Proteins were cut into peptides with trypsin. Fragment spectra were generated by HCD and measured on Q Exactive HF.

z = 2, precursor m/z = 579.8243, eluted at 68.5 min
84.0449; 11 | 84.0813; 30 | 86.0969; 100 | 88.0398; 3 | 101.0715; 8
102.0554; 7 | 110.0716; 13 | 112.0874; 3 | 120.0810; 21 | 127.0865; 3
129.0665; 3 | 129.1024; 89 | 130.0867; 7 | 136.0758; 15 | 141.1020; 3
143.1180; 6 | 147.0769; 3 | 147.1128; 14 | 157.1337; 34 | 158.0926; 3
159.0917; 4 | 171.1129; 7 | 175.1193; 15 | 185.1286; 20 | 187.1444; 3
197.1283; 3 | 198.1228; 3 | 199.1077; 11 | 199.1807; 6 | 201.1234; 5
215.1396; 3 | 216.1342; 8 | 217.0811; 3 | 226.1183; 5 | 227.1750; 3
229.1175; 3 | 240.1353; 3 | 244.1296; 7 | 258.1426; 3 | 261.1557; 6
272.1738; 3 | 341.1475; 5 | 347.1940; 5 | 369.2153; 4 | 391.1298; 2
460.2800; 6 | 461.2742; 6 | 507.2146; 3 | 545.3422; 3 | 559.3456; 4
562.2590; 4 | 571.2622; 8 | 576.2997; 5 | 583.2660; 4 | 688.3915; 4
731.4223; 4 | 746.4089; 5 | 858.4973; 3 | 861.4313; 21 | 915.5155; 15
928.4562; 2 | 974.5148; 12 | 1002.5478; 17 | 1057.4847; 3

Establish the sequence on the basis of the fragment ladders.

The precursor ion (m/z 579.8243, charge 2+) has a neutral mass of 1157.634 Da.

y ions in order from the C-terminus, measured from water plus a proton (19.018):
y1 147.1128: +128.0950 = K
y3 347.1940: +200.0812 = a gap (could be A + E, in either order)
y4 460.2800: +113.0860 = L/I
y5 559.3456: +99.0656 = V
y6 688.3915: +129.0459 = E
y8 858.4973: +170.1058 = a gap (could be A + V, or G + L/I, in either order)
y9 915.5155: +57.0182 = G
y10 1002.5478: +87.0323 = S
Between the last y ion and the whole peptide (MH+): 156.09 = a gap (could be R, or G + V, in either order)

So far the sequence reads {156.09}SG{170.1058}EVL{200.0812}K, with masses in place of the unread parts. Read L as L or I.

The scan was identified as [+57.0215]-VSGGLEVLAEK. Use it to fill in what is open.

- [+57.0215]-V: calculated 156.090, observed 156.09
- GL: calculated 170.106, observed 170.1058
- AE: calculated 200.080, observed 200.0812
Calculated mass 1157.629 Da; observed 1157.634 Da.

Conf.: high
Matched peaks:
imm E-H2O	84.0449
imm K-NH3	84.0813
imm L/I	86.0969
imm E	102.0554
a1	129.1024
y1-NH3	130.0867
internal GL-CO	143.1180
y1	147.1128
internal LA-CO	157.1337
internal GL	171.1129
internal LA	185.1286
internal EV-CO	201.1234
a2	216.1342
b2-H2O	226.1183
internal EV	229.1175
b2	244.1296
y2-H2O	258.1426
y3	347.1940
y4	460.2800
y5	559.3456
y6	688.3915
y8	858.4973
y9	915.5155
y10	1002.5478